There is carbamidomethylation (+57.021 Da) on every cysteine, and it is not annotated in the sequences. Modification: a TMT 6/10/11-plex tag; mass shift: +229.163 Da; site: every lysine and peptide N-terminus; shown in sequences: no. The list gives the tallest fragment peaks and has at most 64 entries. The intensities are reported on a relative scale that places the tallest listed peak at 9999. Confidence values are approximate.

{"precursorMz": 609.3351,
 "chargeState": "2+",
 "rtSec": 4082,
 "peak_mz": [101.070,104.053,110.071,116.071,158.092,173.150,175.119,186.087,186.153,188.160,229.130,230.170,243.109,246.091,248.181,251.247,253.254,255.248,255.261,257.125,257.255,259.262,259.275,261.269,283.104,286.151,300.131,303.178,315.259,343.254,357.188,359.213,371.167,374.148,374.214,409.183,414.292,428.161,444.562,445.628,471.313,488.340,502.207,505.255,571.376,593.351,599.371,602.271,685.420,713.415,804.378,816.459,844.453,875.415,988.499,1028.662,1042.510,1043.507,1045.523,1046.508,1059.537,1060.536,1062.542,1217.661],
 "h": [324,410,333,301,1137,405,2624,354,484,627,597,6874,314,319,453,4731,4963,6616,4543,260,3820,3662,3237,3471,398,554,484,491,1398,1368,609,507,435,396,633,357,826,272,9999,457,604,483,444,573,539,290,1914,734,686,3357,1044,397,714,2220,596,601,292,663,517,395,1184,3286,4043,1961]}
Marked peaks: 175.119 = y1 | 303.178 = y3 | 374.214 = y4 | 505.255 = y5 | 804.378 = y8 | 875.415 = y9 | 343.254 = b1 | 414.292 = b2 | 471.313 = b3 | 599.371 = b4 | 713.415 = b5 | 844.453 = b6 | 158.092 = y1-NH3 | 229.130 = y2-NH3 | 286.151 = y3-NH3 | 357.188 = y4-NH3 | 602.271 = y6-NH3 | 315.259 = a1 | 571.376 = a4 | 685.420 = a5 | 816.459 = a6 | 1217.661 = precursor | 257.125 = int(AGQ) | 300.131 = int(GQN) | 371.167 = int(AGQN) | 374.148 = int(QNM) | 101.070 = imm(Q) | 104.053 = imm(M) | 230.170 = tag ion
Match: LAGQNMAGAR
ID confidence: 99%
PTMs: only the fixed ones; Chemical formula: C47[13C]4H89N16[15N]O15S; Bonds covered: 8 of 9; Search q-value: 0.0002; From protein: Programmed cell death 8 (Apoptosis-inducing factor) (MGAL_10B067766, A0A8B6CT11); Location: 153-162; Taxon: Mytilus galloprovincialis; Order not shown by the fragments: G8-A9

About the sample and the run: The sample under study is from Mytilus galloprovincialis. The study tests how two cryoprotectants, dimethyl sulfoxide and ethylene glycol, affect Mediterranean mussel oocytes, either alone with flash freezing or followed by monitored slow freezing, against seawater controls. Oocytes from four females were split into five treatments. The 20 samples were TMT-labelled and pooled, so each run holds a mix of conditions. Recorded for this sample: material: oocytes; multiplexed conditions: seawater control, DMSO 1.5 M, ethylene glycol 1.5 M, each cryoprotectant with flash freezing or monitored slow freezing; fraction: 5. Protease used: trypsin. For these measurements the instrument was LTQ Orbitrap Elite.